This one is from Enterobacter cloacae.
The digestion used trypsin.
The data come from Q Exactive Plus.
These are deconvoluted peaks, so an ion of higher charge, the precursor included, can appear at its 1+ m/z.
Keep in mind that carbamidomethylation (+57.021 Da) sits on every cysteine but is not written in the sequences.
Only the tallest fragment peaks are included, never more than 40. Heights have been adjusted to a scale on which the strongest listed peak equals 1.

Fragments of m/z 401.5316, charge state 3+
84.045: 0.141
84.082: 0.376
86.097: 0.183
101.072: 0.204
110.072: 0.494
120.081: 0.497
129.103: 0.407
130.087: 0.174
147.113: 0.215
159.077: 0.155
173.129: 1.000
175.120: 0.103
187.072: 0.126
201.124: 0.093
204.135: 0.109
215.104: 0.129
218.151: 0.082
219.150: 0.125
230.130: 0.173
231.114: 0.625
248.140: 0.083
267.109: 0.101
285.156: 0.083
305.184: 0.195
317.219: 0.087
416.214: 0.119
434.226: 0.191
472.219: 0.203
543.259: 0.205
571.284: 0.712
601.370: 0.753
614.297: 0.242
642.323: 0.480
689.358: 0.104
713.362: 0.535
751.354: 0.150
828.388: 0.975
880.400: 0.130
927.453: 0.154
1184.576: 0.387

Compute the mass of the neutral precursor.
M = (m/z − 1.00728) × 3 = 1201.573 Da.

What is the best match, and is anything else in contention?
QFVDAAHETGK
Assignment confidence: high

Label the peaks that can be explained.
imm E-H2O: 84.045
imm K-NH3: 84.082
a1: 101.072
imm H: 110.072
imm F: 120.081
y1-H2O: 129.103
y1-NH3: 130.087
y1: 147.113
internal-TG: 159.077
internal-DA: 187.072
y2: 204.135
internal-VD: 215.104
a2: 248.140
internal-HE: 267.109
y3: 305.184
y4-H2O: 416.214
y4: 434.226
b4-H2O: 472.219
b5-H2O: 543.259
y5: 571.284
b6-H2O: 614.297
y6: 642.323
y7: 713.362
b7-H2O: 751.354
y8: 828.388
b8-H2O: 880.400
y9: 927.453

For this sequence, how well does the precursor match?
The calculated m/z comes out at 401.5315, for an error of +0.2 ppm.

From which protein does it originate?
Gfo/Idh/MocA family oxidoreductase (DN595_22750, A0AB37VD40), residues 15 to 25 (not unique: other genes encoding it, 9).

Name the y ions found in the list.
y1, y2, y3, y4, y5, y6, y7, y8 and y9.